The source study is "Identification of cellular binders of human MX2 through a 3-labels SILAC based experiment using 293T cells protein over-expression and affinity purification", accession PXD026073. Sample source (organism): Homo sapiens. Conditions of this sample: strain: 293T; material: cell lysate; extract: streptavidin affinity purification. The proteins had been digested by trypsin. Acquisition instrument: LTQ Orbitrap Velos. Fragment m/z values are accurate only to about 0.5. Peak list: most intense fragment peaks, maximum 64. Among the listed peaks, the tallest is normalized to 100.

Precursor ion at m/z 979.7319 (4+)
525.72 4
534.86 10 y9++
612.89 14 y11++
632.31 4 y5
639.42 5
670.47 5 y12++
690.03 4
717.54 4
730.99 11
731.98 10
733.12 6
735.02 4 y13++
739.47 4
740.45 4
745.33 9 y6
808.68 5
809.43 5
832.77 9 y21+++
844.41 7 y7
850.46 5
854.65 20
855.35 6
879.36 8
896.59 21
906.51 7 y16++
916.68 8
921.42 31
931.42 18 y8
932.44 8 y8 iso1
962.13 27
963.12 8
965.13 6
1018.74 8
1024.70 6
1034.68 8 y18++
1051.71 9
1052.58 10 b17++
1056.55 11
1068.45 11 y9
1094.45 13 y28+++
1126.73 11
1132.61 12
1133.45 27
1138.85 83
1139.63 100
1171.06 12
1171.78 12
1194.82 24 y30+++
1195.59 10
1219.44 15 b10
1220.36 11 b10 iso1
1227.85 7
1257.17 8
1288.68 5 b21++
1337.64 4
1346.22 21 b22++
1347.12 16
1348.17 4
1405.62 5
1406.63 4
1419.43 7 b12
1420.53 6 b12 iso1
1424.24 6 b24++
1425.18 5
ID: AYVWDNNKDLAEWLEKQLTEEDGVHSVIEENIK selected as M+1 (high, 90%)
PTMs: none | Molecular formula: C174H264N44O59 | Protein: Acetyl-CoA carboxylase 1 (ACACA, Q13085) | Residues: 2261-2293 | Measured neutral mass: 3914.898 Da (M+1 peak)